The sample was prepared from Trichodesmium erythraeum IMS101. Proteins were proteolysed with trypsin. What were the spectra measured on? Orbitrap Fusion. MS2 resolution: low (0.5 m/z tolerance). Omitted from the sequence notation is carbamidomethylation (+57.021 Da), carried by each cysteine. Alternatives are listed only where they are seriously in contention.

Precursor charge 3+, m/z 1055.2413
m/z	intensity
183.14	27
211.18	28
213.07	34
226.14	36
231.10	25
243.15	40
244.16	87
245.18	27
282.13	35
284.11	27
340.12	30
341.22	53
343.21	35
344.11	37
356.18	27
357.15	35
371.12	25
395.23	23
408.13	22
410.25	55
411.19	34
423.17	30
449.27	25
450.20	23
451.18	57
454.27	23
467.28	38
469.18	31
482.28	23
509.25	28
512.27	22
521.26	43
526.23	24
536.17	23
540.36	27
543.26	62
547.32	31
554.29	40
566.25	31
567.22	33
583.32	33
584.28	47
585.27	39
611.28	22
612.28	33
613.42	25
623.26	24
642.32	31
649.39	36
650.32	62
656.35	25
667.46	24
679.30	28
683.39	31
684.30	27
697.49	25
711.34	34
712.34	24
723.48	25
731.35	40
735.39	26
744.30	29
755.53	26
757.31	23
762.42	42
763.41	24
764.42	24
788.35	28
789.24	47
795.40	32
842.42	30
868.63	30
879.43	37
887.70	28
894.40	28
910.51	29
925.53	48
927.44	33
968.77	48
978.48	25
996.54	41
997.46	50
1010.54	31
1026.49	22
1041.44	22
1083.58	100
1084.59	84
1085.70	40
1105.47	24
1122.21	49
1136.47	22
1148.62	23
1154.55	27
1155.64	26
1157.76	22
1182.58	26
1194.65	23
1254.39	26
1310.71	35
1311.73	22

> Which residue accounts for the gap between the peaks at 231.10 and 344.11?
The residue mass of leucine or isoleucine (L/I) is 113.08, which matches the gap of 113.01.

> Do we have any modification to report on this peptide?
Yes; oxidation on M12.

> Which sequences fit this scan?
ETIPIAQGSILM(+15.99)VQNNQQVSAGIVLAEVPK (confidence 99%)

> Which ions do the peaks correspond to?
y11 (1083.58), y2 (244.16), y5 (543.26), y9 (925.53), y10 (996.54), b5 (554.29), b9-H2O (879.43), b3 (344.11), y2-H2O (226.14), y3 (343.21), y13 (1310.71), b2-H2O (213.07), b17^2 (927.44), b10 (1010.54), b4-H2O (423.17), y8 (868.63), y12 (1182.58), y7 (755.53), b7-H2O (735.39), y6 (656.35), b2 (231.10), y5-NH3 or a5 (526.23), y4-H2O (454.27), b22^2 (1148.62), b5-H2O (536.17), y13 iso1 (1311.73)

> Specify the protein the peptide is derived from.
DNA-directed RNA polymerase subunit beta' (rpoC2, Q110H3), residues 401 to 430.

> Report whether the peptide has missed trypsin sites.
None present.

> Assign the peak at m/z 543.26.
The identity of the m/z 543.26 peak is y5: the last 5 residues (AEVPK), charge 1+.

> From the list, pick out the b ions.
b2, b3, b5, b10, b17 and b22.